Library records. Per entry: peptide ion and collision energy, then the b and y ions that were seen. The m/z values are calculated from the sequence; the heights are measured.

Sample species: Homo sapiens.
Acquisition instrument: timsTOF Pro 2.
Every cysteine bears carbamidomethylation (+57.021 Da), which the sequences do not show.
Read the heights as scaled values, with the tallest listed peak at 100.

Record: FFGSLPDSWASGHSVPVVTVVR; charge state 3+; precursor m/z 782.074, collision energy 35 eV
274.1874	39% (y2)
352.1656	68% (b3)
439.1976	31% (b4)
474.3035	53% (y4)
552.2817	29% (b5)
573.3719	42% (y5)
618.8566	64% (y12^2)
695.3148	42% (b13^2)
769.4930	53% (y7)
788.3650	48% (b15^2)
868.5615	41% (y8)
896.9706	62% (y17^2)
953.5127	28% (y18^2)
955.5935	37% (y9)
986.4836	38% (b19^2)
997.0287	100% (y19^2)
1025.5394	81% (y20^2)
1092.6525	49% (y10)
1099.0736	35% (y21^2)
1149.6738	13% (y11)
1236.7059	28% (y12)

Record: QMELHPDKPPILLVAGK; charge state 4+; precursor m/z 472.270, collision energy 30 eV
275.1714	48% (y3)
374.2398	83% (y4)
389.1489	45% (b3)
487.3239	45% (y5)
575.8633	24% (y11^2)
587.2897	37% (b10^2)
600.4079	100% (y6)
624.3897	48% (y12^2)
639.2919	36% (b5)
713.4920	31% (y7)
810.5447	39% (y8)
813.9825	71% (y15^2)
851.3716	26% (b7)
879.5027	23% (y16^2)
907.5975	29% (y9)
979.4666	41% (b8)
1173.5721	35% (b10)

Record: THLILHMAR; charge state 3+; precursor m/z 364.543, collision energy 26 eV
246.1561	81% (y2)
257.6314	90% (y4^2)
352.1979	75% (b3)
370.7154	100% (y6^2)
377.1966	56% (y3)
514.2555	55% (y4)
627.3395	56% (y5)
740.4236	98% (y6)

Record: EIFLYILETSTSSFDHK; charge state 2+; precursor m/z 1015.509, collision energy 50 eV
243.1339	45% (b2)
284.1717	100% (y2)
390.2024	52% (b3)
399.1987	52% (y3)
503.2864	67% (b4)
546.2671	85% (y4)
633.2991	81% (y5)
666.3497	87% (b5)
720.3311	36% (y6)
779.4338	41% (b6)
821.3788	23% (y7)
892.5179	39% (b7)
908.4108	31% (y8)
1009.4585	29% (y9)
1021.5605	28% (b8)
1122.6082	50% (b9)
1138.5011	29% (y10)
1251.5852	37% (y11)
1364.6692	32% (y12)
1527.7325	31% (y13)